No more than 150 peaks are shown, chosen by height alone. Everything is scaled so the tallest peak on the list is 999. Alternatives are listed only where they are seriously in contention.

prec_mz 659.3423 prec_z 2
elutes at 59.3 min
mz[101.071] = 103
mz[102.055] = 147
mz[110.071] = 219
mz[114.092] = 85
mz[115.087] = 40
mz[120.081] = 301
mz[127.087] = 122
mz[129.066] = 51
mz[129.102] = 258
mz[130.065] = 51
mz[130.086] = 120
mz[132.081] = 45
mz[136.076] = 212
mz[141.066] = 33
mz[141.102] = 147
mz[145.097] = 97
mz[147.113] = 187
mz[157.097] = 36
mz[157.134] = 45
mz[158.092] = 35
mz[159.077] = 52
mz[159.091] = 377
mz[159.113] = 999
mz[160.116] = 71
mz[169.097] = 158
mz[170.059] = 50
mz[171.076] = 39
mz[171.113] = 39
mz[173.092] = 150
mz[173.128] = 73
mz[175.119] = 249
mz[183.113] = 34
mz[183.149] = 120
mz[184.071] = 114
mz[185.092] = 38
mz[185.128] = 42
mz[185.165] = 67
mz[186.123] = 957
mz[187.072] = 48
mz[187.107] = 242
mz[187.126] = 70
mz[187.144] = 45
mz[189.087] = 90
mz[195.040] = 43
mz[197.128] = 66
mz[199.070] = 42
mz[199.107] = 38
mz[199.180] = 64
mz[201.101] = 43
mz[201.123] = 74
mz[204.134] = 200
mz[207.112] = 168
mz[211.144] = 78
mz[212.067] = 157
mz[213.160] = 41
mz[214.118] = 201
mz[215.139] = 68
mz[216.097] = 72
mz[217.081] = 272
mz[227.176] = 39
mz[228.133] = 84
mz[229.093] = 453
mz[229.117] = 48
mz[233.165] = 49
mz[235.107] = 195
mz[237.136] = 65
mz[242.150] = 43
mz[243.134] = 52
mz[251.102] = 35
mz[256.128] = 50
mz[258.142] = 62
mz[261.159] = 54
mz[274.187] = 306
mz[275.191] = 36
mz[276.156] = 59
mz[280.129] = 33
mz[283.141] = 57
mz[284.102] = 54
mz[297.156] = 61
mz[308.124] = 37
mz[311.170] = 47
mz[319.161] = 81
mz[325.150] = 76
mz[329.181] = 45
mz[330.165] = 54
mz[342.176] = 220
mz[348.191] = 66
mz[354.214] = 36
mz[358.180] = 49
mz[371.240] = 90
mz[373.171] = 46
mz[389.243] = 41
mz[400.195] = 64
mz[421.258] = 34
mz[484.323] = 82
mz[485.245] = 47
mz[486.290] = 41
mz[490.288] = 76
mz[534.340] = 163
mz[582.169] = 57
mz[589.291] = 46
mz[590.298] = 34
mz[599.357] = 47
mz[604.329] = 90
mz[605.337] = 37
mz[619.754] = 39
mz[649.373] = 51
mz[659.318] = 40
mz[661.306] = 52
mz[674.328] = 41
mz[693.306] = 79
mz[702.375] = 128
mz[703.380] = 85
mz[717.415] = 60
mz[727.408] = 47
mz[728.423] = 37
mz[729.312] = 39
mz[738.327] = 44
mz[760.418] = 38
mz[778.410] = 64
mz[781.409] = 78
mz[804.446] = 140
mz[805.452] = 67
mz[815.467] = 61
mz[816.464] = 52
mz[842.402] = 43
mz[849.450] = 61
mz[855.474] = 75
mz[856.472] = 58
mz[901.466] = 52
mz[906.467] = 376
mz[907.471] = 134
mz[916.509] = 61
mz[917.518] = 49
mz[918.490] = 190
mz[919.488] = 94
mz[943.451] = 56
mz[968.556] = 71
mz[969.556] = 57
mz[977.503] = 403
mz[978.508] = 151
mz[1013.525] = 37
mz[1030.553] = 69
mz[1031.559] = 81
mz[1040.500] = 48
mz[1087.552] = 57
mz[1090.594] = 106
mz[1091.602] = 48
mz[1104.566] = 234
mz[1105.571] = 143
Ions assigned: 147.113 -> y(1) | 276.156 -> y(2) | 389.243 -> y(3) | 490.288 -> y(4) | 604.329 -> y(5) | 717.415 -> y(6) | 804.446 -> y(7) | 918.490 -> y(8) | 1104.566 -> y(9) | 214.118 -> b(2) | 400.195 -> b(3) | 129.102 -> y(1)-H2O | 130.086 -> y(1)-NH3 | 258.142 -> y(2)-H2O | 901.466 -> y(8)-NH3 | 1087.552 -> y(9)-NH3 | 186.123 -> a(2) | 311.170 -> int. LNT-H2O | 329.181 -> int. LNT | 102.055 -> imm E | 159.091 -> imm W | 187.126 -> a(2) isotope | 605.337 -> y(5) isotope | 805.452 -> y(7) isotope | 919.488 -> y(8) isotope | 1105.571 -> y(9) isotope
Candidates: {"NVWNSLNTLEK": 0.99}
PTMs: none
Theoretical neutral mass: 1316.6725 Da
Mass error: -1.8 ppm
Intensity explained: 25%
Bond coverage: 9 of 10
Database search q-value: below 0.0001
Protein match: Putative fatty acyl-CoA reductase CG8306 (CG8306, Q960W6)
Location: 392-402
Precursor neutral mass: 1316.670 Da

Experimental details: Material from Drosophila melanogaster was analysed. The proteins were cleaved with trypsin. The measurements used Q Exactive as the mass spectrometer and HCD for fragmentation.